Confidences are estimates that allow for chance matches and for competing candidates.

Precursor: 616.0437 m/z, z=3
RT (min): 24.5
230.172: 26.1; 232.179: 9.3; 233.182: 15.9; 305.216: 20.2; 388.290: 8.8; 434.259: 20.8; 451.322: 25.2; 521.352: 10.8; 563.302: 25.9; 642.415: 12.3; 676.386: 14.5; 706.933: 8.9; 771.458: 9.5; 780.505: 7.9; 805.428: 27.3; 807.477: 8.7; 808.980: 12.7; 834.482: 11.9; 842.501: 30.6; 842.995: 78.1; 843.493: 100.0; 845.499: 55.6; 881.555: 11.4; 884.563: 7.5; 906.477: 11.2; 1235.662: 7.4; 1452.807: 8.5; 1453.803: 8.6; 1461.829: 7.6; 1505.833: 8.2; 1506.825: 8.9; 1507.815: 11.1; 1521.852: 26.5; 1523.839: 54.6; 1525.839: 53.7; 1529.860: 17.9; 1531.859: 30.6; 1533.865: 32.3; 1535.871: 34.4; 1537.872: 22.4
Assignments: 305.216 tag ion | 434.259 b1 | 451.322 y1 | 521.352 y4++ | 563.302 b2 | 642.415 y6++ | 676.386 b3 | 706.933 y7++ | 805.428 b4 | 906.477 b5
Interpretation: [TMTpro]-EELETGK[TMTpro]K[TMTpro] (99%)
Modifications: a TMTpro tag on the N-terminus, a TMTpro tag on K7 and a TMTpro tag on K8 | Chemical formula: C63[13C]21H143N13[15N]6O25 | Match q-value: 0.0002 | Organism: Homo sapiens | Observed mass: 1845.109 Da

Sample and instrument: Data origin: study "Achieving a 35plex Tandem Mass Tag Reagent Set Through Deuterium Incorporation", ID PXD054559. The biological material was derived from Homo sapiens. The sample: material: cells. The digest was prepared with trypsin. The fragments were produced by HCD.